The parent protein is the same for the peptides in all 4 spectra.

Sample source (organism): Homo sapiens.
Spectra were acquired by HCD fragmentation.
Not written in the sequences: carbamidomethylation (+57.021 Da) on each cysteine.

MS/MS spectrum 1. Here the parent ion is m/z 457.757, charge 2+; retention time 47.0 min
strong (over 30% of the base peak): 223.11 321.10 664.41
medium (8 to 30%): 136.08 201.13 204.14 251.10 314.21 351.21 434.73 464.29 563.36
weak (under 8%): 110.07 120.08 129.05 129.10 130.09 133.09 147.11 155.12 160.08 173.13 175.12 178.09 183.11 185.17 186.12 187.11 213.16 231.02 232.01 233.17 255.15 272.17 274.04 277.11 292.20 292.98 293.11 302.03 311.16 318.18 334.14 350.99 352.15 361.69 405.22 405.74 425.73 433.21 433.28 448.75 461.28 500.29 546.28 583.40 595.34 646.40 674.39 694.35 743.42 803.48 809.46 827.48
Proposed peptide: SYTVLFGK
Reliability: confident
Runners-up: -
Assigned peaks: 120.08 (immonium F), 129.10 (y1-H2O), 130.09 (y1-NH3), 136.08 (immonium Y), 147.11 (y1), 173.13 (int. TV-CO), 183.11 (int. TV-H2O), 185.17 (int. VL-CO), 186.12 (y2-H2O), 187.11 (y2-NH3), 201.13 (int. TV), 204.14 (y2), 213.16 (int. VL), 223.11 (a2), 251.10 (b2), 314.21 (int. TVL), 318.18 (int. LFG), 334.14 (b3-H2O), 351.21 (y3), 352.15 (b3), 433.21 (b4-H2O), 448.75 (p-H2O++), 461.28 (int. TVLF), 464.29 (y4), 563.36 (y5), 646.40 (y6-H2O), 664.41 (y6), 809.46 (y7-H2O), 827.48 (y7)

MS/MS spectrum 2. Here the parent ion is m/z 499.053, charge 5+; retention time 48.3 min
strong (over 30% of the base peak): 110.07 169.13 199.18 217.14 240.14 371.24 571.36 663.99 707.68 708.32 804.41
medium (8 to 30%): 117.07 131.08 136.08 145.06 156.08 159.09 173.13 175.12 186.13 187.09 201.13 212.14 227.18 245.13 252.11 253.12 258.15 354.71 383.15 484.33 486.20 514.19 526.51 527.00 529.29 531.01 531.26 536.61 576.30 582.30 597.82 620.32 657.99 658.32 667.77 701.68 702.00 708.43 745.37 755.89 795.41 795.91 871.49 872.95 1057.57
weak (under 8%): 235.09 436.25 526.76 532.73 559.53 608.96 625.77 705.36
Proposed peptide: GSLLMMNHPTNTHWYHSLPVR
Reliability: confident
Runners-up: -
Assigned peaks: 110.07 (immonium H), 117.07 (a2), 136.08 (immonium Y), 145.06 (b2), 159.09 (immonium W), 173.13 (int. SL-CO), 175.12 (y1), 186.13 (y3++), 199.18 (int. LL-CO), 201.13 (int. SL), 217.14 (int. LM-CO), 227.18 (int. LL), 240.14 (b3-H2O), 245.13 (int. LM), 252.11 (int. NH), 258.15 (b3), 354.71 (y6++), 371.24 (y3), 383.15 (int. MNH), 436.25 (y7++), 484.33 (y4), 514.19 (int. MMNH), 529.29 (y8++), 536.61 (y13+++), 571.36 (y5), 582.30 (y14+++), 597.82 (y9++), 620.32 (y15+++), 663.99 (y16+++), 705.36 (y11++), 707.68 (b18+++), 745.37 (y18+++), 755.89 (y12++), 795.41 (y13-H2O++), 795.91 (y13-NH3++), 804.41 (y13++), 871.49 (y7), 872.95 (y14++), 1057.57 (y8)

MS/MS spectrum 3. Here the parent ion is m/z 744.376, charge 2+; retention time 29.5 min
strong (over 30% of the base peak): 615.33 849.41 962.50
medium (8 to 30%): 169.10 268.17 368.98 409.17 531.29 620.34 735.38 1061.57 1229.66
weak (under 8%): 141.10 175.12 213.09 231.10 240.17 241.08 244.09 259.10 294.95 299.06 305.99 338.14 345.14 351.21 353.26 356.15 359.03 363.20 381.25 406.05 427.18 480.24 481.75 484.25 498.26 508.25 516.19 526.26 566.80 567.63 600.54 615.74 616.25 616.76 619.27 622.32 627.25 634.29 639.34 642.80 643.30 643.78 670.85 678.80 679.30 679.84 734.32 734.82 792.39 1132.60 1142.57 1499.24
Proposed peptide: EEPAVLGGDKESTR
Reliability: confident
Runners-up: -
Assigned peaks: 141.10 (int. PA-CO), 169.10 (int. PA), 175.12 (y1), 231.10 (a2), 241.08 (b2-H2O), 259.10 (b2), 268.17 (int. PAV), 338.14 (b3-H2O), 356.15 (b3), 363.20 (y3), 381.25 (int. PAVL), 409.17 (b4-H2O), 427.18 (b4), 481.75 (y9++), 498.26 (a5), 508.25 (b5-H2O), 526.26 (b5), 531.29 (y10++), 566.80 (y11++), 615.33 (y12++), 620.34 (y5), 639.34 (b6), 670.85 (y13-H2O++), 792.39 (y7), 849.41 (y8), 962.50 (y9), 1061.57 (y10), 1132.60 (y11), 1229.66 (y12)

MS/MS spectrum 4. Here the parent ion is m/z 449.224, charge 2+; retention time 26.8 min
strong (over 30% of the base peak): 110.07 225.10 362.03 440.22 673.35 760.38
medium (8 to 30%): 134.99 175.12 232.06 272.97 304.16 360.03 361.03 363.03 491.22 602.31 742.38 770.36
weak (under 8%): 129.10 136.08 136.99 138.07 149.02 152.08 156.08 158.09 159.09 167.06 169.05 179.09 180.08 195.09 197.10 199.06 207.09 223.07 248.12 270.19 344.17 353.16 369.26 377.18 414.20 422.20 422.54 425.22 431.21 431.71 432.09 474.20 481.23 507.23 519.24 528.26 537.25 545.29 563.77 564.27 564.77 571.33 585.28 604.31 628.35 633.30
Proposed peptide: HSAGPSWR
Reliability: confident
Runners-up: -
Assigned peaks: 110.07 (immonium H), 158.09 (y1-NH3), 159.09 (immonium W), 175.12 (y1), 197.10 (a2), 207.09 (b2-H2O), 225.10 (b2), 344.17 (y2-NH3), 353.16 (b4), 431.21 (y3-NH3), 440.22 (p-H2O++), 519.24 (b6-H2O), 528.26 (y4-NH3), 537.25 (b6), 545.29 (y4), 585.28 (y5-NH3), 602.31 (y5), 673.35 (y6), 760.38 (y7)

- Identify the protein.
  DNA oxidative demethylase ALKBH2 (ALKBH2, Q6NS38).

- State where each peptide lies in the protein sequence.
  EEPAVLGGDKESTR (25-38), HSAGPSWR (51-58), SYTVLFGK (68-75), GSLLMMNHPTNTHWYHSLPVR (221-241).

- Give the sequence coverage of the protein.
  Out of 261 residues, 51; that is 20%.